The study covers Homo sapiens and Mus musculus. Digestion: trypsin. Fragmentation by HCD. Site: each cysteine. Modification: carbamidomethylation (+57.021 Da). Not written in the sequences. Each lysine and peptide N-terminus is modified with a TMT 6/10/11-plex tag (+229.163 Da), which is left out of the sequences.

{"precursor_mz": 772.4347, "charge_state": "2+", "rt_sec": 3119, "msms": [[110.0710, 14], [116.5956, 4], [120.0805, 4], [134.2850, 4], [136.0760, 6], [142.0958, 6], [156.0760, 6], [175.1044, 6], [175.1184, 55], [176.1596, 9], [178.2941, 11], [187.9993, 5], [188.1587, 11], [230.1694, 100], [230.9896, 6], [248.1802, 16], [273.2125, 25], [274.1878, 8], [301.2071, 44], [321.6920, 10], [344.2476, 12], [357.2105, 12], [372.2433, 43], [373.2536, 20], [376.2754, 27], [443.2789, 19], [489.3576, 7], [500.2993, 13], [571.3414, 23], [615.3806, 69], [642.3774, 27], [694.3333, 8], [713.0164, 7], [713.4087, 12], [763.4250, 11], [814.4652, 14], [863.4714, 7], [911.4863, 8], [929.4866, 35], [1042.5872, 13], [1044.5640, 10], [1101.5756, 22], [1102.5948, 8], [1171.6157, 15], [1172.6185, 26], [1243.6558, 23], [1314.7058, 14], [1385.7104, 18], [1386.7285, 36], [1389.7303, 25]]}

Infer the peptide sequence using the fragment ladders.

The 2+ precursor ion, m/z 772.4347, has neutral mass 1542.855 Da.

Reading the y ions from the C-terminus, with water plus a proton (19.018) as the start:
y1 175.1184: +156.1006 = R
y2 274.1878: +99.0694 = V
y3 373.2536: +99.0658 = V
y5 615.3806: +242.1270 = perhaps E + L/I (order unknown)
y(n) 1044.5640: +429.1834 = a gap (residues unknown)
y(n) 1101.5756: +57.0116 = G
y(n) 1172.6185: +71.0429 = A
y(n) 1243.6558: +71.0373 = A
Gap between the last y ion and the whole peptide (MH+): 300.21 = A with the terminal +229.16

b series, reading in from the N-terminus, initial value a proton (1.007):
b1 301.2071: +300.1998 = A with the terminal +229.16
b2 372.2433: +71.0362 = A
b3 443.2789: +71.0356 = A
b4 500.2993: +57.0204 = G
b5 571.3414: +71.0421 = A
b6 642.3774: +71.0360 = A
b7 713.4087: +71.0313 = A
b8 814.4652: +101.0565 = T
b9 929.4866: +115.0214 = D
b10 1042.5872: +113.1006 = L/I
b11 1171.6157: +129.0285 = E
From the end of the b ladder to the whole peptide (MH+, less water): 354.24 = a gap (residues unknown)

The match is AAAGAAATDLEVVR (calculated mass 1542.857 Da). These steps cannot tell L from I.

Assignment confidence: 0.99
Matched peaks: 175.1184 y1, 230.1694 cleaved tag, 273.2125 a1, 274.1878 y2, 301.2071 b1, 344.2476 a2, 372.2433 b2, 373.2536 y3, 443.2789 b3, 500.2993 b4, 571.3414 b5, 615.3806 y5, 642.3774 b6, 713.4087 b7, 763.4250 parent-H2O 2+, 814.4652 b8, 911.4863 b9-H2O, 929.4866 b9, 1042.5872 b10, 1044.5640 y10, 1101.5756 y11, 1171.6157 b11, 1172.6185 y12, 1243.6558 y13